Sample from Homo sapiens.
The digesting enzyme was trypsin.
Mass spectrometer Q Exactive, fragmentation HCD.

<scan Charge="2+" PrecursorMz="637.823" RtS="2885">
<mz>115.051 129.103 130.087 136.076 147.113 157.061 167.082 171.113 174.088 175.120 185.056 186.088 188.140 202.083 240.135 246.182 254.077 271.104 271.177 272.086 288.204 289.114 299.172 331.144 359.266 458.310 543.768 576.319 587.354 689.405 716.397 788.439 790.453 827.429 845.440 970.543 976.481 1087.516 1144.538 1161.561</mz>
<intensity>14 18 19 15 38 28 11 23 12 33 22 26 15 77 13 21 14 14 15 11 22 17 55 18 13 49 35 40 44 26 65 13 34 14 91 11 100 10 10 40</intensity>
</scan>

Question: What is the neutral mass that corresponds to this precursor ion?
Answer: 1273.631 Da, from (m/z − 1.00728) × 2.

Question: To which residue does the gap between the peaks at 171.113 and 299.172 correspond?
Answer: Taking the difference yields 128.059, in agreement with glutamine (Q), residue mass 128.059.

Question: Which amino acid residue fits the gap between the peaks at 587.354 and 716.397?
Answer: The gap is 129.043, which matches glutamate (E), residue mass 129.043.

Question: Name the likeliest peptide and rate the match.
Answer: LGQMEEEGILR
Probability: 0.90

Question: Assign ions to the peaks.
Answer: 171.11 (b2), 175.12 (y1), 186.09 (int(GQ)), 271.18 (a3), 288.20 (y2), 299.17 (b3), 458.31 (y4), 543.77 (y9-H2O 2+), 587.35 (y5), 716.40 (y6), 827.43 (y7-H2O), 845.44 (y7), 976.48 (y8), 1087.52 (y9-NH3), 1144.54 (y10-NH3), 1161.56 (y10)